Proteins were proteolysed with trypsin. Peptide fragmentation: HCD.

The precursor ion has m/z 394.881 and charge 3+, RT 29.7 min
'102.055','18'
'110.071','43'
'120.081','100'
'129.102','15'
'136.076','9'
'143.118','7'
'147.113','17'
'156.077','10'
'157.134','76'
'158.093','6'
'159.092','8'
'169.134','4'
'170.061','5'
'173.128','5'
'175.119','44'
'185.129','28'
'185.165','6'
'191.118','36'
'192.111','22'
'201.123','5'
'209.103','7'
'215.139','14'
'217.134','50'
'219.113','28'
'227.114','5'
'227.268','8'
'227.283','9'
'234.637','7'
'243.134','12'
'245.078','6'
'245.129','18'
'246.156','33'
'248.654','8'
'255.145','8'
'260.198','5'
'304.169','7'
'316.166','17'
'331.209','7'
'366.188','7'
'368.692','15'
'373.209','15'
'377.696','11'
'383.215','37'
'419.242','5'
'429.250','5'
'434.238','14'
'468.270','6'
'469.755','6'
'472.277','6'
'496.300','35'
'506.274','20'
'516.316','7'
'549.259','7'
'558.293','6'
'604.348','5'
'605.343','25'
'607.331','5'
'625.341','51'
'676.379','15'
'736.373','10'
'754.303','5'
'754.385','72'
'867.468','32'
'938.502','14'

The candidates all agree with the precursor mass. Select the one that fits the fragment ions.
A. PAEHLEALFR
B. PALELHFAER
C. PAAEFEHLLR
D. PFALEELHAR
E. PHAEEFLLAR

Chosen: D (PFALEELHAR). b and y ions with a match: 1 for A, 1 for B, 1 for C, 17 for D and 2 for E.

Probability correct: 99%
Peak assignments: imm(E) 102.055, imm(H) 110.071, imm(F) 120.081, internal-AL-CO 157.134, y1-NH3 158.093, y1 175.119, internal-AL 185.129, internal-FA-CO 191.118, y3++ 192.111, internal-HA 209.103, internal-LE-CO 215.139, a2 217.134, internal-FA 219.113, internal-LE 243.134, b2 245.129, y2 246.156, y4++ 248.654, y5-H2O++ 304.169, b3 316.166, y3-NH3 366.188, y6-H2O++ 368.692, y6++ 377.696, y3 383.215, b4 429.250, y7++ 434.238, y8++ 469.755, y4 496.300, b5 558.293, y5-H2O 607.331, y5 625.341, y6-H2O 736.373, y6 754.385, y7 867.468, y8 938.502